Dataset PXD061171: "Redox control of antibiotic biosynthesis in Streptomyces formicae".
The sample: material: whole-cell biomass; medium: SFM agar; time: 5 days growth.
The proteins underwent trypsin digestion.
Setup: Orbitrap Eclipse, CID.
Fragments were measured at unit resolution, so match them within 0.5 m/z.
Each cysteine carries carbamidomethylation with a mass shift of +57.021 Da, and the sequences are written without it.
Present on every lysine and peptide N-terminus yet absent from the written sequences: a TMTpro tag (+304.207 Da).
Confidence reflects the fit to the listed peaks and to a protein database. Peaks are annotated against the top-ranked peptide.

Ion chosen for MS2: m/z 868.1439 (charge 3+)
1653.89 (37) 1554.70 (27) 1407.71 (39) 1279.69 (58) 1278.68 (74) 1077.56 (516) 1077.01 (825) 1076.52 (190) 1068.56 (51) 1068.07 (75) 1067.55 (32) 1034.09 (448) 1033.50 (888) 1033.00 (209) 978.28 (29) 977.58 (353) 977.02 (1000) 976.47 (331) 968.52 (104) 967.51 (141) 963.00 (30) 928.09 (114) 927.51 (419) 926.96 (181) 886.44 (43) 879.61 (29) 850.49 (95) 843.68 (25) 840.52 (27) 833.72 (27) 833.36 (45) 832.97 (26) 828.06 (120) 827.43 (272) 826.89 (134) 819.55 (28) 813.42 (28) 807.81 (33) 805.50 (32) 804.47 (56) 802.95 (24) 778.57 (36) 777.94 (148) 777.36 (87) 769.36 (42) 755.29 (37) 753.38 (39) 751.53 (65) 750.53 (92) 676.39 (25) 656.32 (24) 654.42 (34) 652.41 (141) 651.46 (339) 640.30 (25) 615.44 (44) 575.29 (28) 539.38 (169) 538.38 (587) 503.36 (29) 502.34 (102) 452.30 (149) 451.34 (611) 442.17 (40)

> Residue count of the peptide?
17 residues.

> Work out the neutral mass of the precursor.
2601.410 Da, where the mass equals 3 times (m/z − 1.00728).

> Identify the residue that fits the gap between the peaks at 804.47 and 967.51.
A residue mass of 163.06, that of tyrosine (Y), matches the observed gap of 163.04.

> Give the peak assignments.
m/z 451.34: y_1
m/z 452.30: y_1 13C
m/z 538.38: y_2
m/z 539.38: y_2 13C
m/z 651.46: y_3
m/z 652.41: y_3 13C
m/z 676.39: b_3
m/z 750.53: y_4
m/z 777.36: b_10^2+
m/z 804.47: b_4
m/z 805.50: b_4 13C
m/z 826.89: b_11^2+
m/z 879.61: y_5
m/z 926.96: b_13^2+
m/z 967.51: b_5
m/z 968.52: b_5 13C
m/z 976.47: b_14^2+
m/z 1033.50: b_15^2+
m/z 1067.55: b_16-H2O^2+
m/z 1077.01: b_16^2+
m/z 1278.68: b_8
m/z 1279.69: b_8 13C

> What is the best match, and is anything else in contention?
GQWQYPDVQFVAEVISK
Probability: 99%

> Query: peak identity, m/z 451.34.
m/z 451.34 is labelled y_1, which refers to the last residue (K), charge 1+.